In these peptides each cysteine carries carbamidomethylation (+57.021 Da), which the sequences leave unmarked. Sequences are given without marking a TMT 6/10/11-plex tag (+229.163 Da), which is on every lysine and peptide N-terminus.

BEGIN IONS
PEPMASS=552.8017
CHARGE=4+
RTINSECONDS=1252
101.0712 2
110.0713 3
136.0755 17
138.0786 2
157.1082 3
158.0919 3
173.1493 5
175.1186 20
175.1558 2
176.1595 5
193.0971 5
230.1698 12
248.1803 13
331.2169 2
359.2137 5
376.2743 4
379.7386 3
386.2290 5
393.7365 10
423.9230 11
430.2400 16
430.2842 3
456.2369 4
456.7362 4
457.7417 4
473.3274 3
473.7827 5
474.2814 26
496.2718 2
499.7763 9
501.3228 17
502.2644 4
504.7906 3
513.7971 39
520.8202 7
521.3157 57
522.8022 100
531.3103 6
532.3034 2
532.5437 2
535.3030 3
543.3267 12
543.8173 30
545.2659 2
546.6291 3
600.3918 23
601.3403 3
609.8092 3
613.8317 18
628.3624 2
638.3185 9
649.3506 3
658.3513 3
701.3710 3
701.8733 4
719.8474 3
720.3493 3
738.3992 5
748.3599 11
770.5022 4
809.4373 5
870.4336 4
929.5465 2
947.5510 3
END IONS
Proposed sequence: TVAVIGYGSQGHAHAQNLR [0.99]
Modified residues: only the fixed ones | Calculated mass: 2207.1762 Da | Mass error: +0.7 ppm | Explained intensity: 26% | Backbone bonds with an ion: 13 of 18 | Protein's organism: Oceanidesulfovibrio marinus
Identified fragments:
600.3918: b4
175.1186: y1
136.0755: immonium Y
501.3228: b3
230.1698: tag ion
748.3599: y14²⁺
638.3185: y12²⁺
738.3992: y6
809.4373: y7
502.2644: y9²⁺
770.5022: b6
720.3493: y13²⁺ isotope
110.0713: immonium H
157.1082: y1-H2O
601.3403: y5
430.2842: b2
609.8092: y11²⁺
158.0919: y1-NH3
719.8474: y13²⁺
473.3274: a3
101.0712: immonium Q
331.2169: b1

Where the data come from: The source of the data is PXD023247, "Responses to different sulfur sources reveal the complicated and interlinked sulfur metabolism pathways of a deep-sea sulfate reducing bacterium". The sample was obtained from Oceanidesulfovibrio marinus. Conditions of this sample: run type: fraction series; strain: CS1; material: cells. The proteins underwent trypsin digestion. Spectra were acquired by HCD fragmentation; the instrument was Q Exactive Plus.